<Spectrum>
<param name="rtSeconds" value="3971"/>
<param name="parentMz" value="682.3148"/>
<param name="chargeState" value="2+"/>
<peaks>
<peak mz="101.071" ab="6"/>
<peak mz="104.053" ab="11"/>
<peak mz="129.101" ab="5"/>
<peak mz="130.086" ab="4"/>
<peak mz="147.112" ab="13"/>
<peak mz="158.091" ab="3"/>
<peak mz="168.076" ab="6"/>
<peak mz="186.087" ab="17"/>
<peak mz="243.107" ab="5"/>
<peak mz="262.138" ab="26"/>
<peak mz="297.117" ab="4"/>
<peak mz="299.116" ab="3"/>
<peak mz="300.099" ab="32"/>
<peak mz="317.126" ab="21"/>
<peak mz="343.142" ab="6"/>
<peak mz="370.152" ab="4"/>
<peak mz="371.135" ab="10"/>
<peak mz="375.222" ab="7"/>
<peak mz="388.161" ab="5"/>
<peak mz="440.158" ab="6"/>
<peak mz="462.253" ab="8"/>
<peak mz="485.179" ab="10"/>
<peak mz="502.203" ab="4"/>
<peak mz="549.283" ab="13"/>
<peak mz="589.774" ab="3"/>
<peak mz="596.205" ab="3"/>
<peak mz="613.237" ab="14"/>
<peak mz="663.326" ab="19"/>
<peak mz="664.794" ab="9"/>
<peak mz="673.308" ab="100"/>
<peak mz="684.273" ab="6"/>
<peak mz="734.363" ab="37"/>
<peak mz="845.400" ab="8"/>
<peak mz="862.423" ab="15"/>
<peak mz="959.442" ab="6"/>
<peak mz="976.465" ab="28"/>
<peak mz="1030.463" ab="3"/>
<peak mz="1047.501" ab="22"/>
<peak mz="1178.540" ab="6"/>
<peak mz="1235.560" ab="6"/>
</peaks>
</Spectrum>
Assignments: 147.112 -> y1 +K, 262.138 -> y2 +D, 375.222 -> y3 +I, 462.253 -> y4 +S, 549.283 -> y5 +S, 663.326 -> y6 +N, 734.363 -> y7 +A, 862.423 -> y8 +Q, 976.465 -> y9 +N, 1047.501 -> y10 +A, 1178.540 -> y11 +M, 589.774 -> y11++, 1235.560 -> y12 +G, 186.087 -> b2 +QG, 317.126 -> b3 +M, 388.161 -> b4 +A, 502.203 -> b5 +N, 129.101 -> y1-H2O, 130.086 -> y1-NH3, 845.400 -> y8-NH3, 959.442 -> y9-NH3, 168.076 -> b2-H2O, 299.116 -> b3-H2O, 300.099 -> b3-NH3, 370.152 -> b4-H2O, 371.135 -> b4-NH3, 485.179 -> b5-NH3, 613.237 -> b6-NH3, 684.273 -> b7-NH3, 101.071 -> a1, 158.091 -> a2, 673.308 -> precursor-H2O++, 243.107 -> internal-NQ, 104.053 -> M immonium
Possible identities:
  QGMANQANSSIDK, very high
Modifications: none
Elemental formula: C53H90N18O22S
Calculated mass: 1362.6198 Da
Share of listed intensity explained: 94%
Bonds covered: 12 of 12
Observed mass: 1362.615 Da
Residues the ladder does not order: none

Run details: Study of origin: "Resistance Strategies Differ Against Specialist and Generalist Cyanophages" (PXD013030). Sample details: organism: Synechococcus; treatment: cyanophage infection. The sample was digested using trypsin. Acquired on Q Exactive with HCD.